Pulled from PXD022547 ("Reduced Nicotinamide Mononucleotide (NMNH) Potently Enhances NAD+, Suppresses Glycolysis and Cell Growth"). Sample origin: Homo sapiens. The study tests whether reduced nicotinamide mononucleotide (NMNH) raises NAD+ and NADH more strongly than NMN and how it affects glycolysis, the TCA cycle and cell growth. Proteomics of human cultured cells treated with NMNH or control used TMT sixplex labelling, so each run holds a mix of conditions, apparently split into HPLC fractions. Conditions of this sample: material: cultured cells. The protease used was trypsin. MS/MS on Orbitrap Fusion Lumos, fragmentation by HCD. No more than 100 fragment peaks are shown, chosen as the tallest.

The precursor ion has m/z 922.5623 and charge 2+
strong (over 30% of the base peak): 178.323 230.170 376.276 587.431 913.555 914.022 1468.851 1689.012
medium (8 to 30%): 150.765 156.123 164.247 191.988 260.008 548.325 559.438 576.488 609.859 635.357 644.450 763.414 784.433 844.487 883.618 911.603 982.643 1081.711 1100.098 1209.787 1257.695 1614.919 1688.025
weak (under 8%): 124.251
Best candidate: (+229.16)-K(+229.16)GPGLAVQSGDK(+229.16)
Assignment confidence: secure
Next best: none found
Mods: a TMT 6/10/11-plex tag on the N-terminus, a TMT 6/10/11-plex tag on K1 and a TMT 6/10/11-plex tag on K12
Elemental formula: C73[13C]12H145N18[15N]3O23
Calculated mass: 1843.1136 Da
Mass error: -1.9 ppm
Bonds covered: 8 of 11
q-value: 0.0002
Source protein: RNA-binding protein 14 (RBM14, Q96PK6)
Location: 153-164
Taxon: Homo sapiens
Measured neutral mass: 1843.110 Da
Annotated peaks:
| m/z | ion |
|---|---|
| 230.170 | intact tag |
| 376.276 | y1 |
| 587.431 | b1 |
| 1468.851 | b11 |
| 913.555 | parent-H2O++ |
| 1257.695 | y11 |
| 635.357 | y4 |
| 1081.711 | b7 |
| 763.414 | y5 |
| 883.618 | a5 |
| 911.603 | b5 |
| 982.643 | b6 |
| 559.438 | a1 |
| 644.450 | b2 |
| 548.325 | y3 |